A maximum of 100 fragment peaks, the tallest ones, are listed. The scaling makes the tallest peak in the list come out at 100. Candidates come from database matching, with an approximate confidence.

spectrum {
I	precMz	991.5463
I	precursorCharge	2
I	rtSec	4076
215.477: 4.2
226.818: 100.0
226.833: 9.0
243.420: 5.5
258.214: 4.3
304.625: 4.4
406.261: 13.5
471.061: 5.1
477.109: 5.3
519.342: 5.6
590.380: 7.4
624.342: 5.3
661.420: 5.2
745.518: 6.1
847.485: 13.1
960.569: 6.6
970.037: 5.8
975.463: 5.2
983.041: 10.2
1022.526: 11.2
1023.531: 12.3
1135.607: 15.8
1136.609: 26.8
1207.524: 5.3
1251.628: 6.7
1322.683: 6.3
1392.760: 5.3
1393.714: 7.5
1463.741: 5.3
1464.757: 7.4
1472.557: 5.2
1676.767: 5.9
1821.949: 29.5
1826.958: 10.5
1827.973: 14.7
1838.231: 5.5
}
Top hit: (tmtpro)-TIAAADLPTVGTAGTYR
Probability correct: 90%
Formula: C81[13C]7H145N21[15N]2O28
Mass error: -1.2 ppm
Share of listed intensity explained: 26%
Backbone bonds with an ion: 6 of 16
Measured neutral mass: 1981.078 Da
Stretches of unproven order: A5-D6, P8-R17
Annotation: y11 (1135.607); b1 (406.261); b6 (847.485); y10 M+1 (1023.531); y10 (1022.526); p-NH3++ (983.041); b3 (590.380); b7 (960.569); b2 (519.342); y15 (1463.741); b4 (661.420)

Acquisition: Material from Bdellovibrio bacteriovorus HD100 was analysed. Conditions of this sample: strain: HD100 and K-12 MG1655; material: cell pellet; genotype: wild type; medium: Ca/HEPES buffer. Cleaved with trypsin. Mass spectrometer used: Orbitrap Fusion Lumos.